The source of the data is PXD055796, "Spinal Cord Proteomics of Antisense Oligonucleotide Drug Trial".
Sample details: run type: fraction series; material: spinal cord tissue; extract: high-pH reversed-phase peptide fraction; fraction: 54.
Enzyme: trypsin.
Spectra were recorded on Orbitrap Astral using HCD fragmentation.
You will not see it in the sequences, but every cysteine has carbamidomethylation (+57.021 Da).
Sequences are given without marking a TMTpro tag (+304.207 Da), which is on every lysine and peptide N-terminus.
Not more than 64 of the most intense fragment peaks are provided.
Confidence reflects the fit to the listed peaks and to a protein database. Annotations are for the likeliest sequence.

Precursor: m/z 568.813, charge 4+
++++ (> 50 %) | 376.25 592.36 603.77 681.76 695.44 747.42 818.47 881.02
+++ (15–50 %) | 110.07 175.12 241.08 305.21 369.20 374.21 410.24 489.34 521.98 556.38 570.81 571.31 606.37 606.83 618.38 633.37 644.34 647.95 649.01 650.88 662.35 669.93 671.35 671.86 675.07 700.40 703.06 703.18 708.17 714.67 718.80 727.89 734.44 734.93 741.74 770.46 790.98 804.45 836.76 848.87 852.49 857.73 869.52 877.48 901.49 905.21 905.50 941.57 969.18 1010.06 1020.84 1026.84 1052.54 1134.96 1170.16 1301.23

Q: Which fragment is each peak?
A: 175.12 [y1]; 305.21 [tag ion]; 376.25 [b1]; 489.34 [b2]; 571.31 [y6++]; 606.83 [y7++]; 618.38 [b3]; 662.35 [y8-H2O++]; 671.35 [y8++]; 727.89 [y9++]; 747.42 [b4]; 818.47 [b5]

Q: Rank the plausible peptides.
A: ALEEALEAKEEFER
Est. probability: 0.99

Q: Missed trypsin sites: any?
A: Count: 1. Location: after K9.

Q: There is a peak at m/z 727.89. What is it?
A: The identity of the m/z 727.89 peak is y9++: the last 9 residues (LEAKEEFER), charge 2+.

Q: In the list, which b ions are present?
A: b1, b2, b3, b4 and b5.